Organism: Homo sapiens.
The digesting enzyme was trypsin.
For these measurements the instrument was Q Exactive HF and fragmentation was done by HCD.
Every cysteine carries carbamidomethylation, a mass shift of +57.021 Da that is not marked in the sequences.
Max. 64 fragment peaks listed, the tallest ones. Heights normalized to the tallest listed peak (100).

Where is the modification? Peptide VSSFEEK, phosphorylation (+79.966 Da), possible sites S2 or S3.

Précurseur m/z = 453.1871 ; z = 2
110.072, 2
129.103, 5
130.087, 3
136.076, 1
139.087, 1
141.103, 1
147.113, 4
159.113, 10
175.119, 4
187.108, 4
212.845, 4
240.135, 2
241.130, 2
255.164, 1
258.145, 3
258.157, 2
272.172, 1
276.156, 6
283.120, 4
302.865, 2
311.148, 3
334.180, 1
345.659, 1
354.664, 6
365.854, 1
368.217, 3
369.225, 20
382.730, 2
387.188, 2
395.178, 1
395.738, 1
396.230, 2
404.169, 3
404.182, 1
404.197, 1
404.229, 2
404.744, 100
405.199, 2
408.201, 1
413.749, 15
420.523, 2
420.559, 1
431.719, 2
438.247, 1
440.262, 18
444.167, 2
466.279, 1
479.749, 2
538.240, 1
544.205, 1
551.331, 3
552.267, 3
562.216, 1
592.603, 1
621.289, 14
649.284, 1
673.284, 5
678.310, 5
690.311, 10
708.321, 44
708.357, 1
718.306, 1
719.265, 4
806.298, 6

The residue carrying it is S3: VSS(+79.97)FEEK. b2 at 187.108 and y5 at 719.265 can be explained by S3 but not by S2.

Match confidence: 99%
Peaks accounted for: y1 at 147.113 | y2 at 276.156 | y3 at 405.199 | y4 at 552.267 | y5 at 719.265 | y6 at 806.298 | b2 at 187.108 | y1-H2O at 129.103 | y1-NH3 at 130.087 | y2-H2O at 258.145 | y3-H2O at 387.188 | y5-H3PO4 at 621.289 | y5-H3PO4++ at 311.148 | y6-H3PO4 at 708.321 | y6-H3PO4++ at 354.664 | a2 at 159.113 | p-H3PO4++ at 404.197